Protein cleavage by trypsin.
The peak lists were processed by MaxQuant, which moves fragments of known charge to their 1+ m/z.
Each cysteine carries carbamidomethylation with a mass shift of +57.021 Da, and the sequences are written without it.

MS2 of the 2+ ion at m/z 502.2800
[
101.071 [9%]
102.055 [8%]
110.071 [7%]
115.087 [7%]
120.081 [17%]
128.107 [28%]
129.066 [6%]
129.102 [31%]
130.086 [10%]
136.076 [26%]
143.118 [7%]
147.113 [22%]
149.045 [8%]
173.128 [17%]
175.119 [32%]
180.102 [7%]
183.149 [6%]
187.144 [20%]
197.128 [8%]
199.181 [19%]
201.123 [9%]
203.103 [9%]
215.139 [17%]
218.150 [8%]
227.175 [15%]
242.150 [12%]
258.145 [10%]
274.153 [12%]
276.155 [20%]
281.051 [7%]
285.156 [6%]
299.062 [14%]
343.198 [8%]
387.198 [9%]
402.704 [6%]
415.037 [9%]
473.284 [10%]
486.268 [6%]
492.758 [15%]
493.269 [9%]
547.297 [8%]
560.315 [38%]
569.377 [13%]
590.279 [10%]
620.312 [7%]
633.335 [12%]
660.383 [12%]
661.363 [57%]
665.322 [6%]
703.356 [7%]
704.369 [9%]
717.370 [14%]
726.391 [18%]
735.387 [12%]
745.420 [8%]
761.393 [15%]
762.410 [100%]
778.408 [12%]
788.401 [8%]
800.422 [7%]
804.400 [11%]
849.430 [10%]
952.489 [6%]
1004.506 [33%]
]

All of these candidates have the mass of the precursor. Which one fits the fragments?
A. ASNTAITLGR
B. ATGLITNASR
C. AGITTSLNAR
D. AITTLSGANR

Option C.

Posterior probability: 99%
Annotation: {"175.119": "y1", "473.284": "y4", "560.315": "y5", "661.363": "y6", "762.410": "y7", "129.066": "b2", "242.150": "b3", "343.198": "b4", "101.071": "a2"}